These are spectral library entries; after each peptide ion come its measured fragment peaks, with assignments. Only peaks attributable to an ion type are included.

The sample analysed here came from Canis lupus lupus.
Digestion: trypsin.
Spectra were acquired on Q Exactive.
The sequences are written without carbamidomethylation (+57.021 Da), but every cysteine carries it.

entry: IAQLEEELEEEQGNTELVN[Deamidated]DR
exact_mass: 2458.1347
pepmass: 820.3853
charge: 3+
MZ: [175.119, 231.096, 241.081, 243.133, 259.092, 290.145, 313.186, 370.123, 372.176, 388.136, 405.171, 442.227, 501.216, 504.240, 555.318, 617.324, 684.353, 746.366, 813.395, 847.412, 926.488, 961.458, 1000.464, 1001.455, 1018.479, 1055.520, 1128.527, 1129.508, 1146.543]
rel: [461, 139, 308, 209, 367, 966, 562, 154, 211, 148, 807, 133, 181, 457, 168, 565, 246, 430, 533, 436, 209, 271, 217, 299, 1000, 142, 214, 264, 195]
ion: ["y(1)", "internal TE", "internal EE-H2O", "internal LE", "internal EE", "y(2)", "b(3)", "internal EEE-H2O", "internal LEE", "internal EEE", "y(3)", "internal AQLE", "internal LEEE", "y(4)", "b(5)", "y(5)", "b(6)", "y(6)", "b(7)", "y(7)", "b(8)", "y(8)", "y(9)-H2O", "y(9)-NH3", "y(9)", "b(9)", "y(10)-H2O", "y(10)-NH3", "y(10)"]
Chance of being right: 0.99

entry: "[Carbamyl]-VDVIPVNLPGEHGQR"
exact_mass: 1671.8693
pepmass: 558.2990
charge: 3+
MZ: [143.081, 175.119, 258.108, 311.171, 329.181, 357.176, 390.690, 424.255, 425.237, 497.257, 602.315, 658.858, 683.322, 780.373, 893.454, 1007.501, 1106.568, 1203.612]
rel: [182, 98, 412, 485, 208, 399, 151, 146, 126, 76, 291, 57, 59, 1000, 121, 282, 70, 81]
ion: ["b(1)", "y(1)", "b(2)", "internal PVN", "a(3)", "b(3)", "y(7)++", "internal IPVN", "internal DVIP", "y(4)", "y(11)++", "y(12)++", "y(6)", "y(7)", "y(8)", "y(9)", "y(10)", "y(11)"]
Chance of being right: 0.85

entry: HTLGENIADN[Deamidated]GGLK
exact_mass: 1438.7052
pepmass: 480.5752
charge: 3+
MZ: [102.055, 110.071, 129.102, 130.086, 147.112, 187.071, 239.113, 260.195, 317.217, 352.197, 374.238, 409.217, 489.264, 520.250, 538.260, 586.281, 604.291, 624.305, 634.289, 652.302, 657.315, 675.328, 765.390]
rel: [70, 383, 203, 133, 223, 75, 228, 65, 65, 89, 330, 155, 446, 70, 354, 58, 666, 86, 160, 1000, 70, 793, 90]
ion: ["E immonium", "H immonium", "y(1)-H2O", "y(1)-NH3", "y(1)", "internal GE", "b(2)", "y(2)", "y(3)", "b(3)", "y(4)", "b(4)", "y(5)", "b(5)-H2O", "b(5)", "y(6)-H2O", "y(6)", "a(6)", "b(6)-H2O", "b(6)", "y(7)-H2O", "y(7)", "b(7)"]
Chance of being right: 0.99